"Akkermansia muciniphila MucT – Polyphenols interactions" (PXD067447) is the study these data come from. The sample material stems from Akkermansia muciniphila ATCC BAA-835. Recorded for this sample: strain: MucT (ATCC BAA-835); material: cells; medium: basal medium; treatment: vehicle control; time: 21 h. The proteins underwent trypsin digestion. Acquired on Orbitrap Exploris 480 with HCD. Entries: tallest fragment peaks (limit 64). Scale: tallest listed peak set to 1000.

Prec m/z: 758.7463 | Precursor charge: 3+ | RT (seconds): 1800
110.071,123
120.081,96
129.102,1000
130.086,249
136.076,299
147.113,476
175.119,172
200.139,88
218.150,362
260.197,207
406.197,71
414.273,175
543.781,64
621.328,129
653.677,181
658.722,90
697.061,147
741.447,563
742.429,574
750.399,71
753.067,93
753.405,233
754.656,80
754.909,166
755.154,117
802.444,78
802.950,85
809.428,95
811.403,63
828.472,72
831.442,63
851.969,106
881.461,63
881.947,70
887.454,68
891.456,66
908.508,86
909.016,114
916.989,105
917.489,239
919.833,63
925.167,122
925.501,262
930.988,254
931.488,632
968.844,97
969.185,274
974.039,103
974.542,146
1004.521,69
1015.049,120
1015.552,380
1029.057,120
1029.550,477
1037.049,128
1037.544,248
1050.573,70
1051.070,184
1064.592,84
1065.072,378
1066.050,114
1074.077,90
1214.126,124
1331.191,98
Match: GEDRIIFKETMDRIGVPVAK
P(correct): 0.90
Modified residues: none; Precursor mass error: -1.4 ppm; Intensity explained: 29%; Bonds covered: 6 of 19; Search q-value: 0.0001; Protein match: Carbamoyl phosphate synthase large chain (carB, B2UPH5); Location: 126-145; Measured neutral mass: 2273.217 Da
Marked peaks:
m/z 147.11: y1
m/z 218.15: y2
m/z 414.27: y4
m/z 909.02: y16²⁺
m/z 831.44: b7
m/z 881.46: b15²⁺
m/z 930.99: b16²⁺
m/z 1029.06: b18²⁺
m/z 129.10: y1-H2O
m/z 130.09: y1-NH3
m/z 200.14: y2-H2O
m/z 753.07: parent-NH3³⁺
m/z 120.08: imm. F
m/z 753.41: parent-NH3³⁺ isotope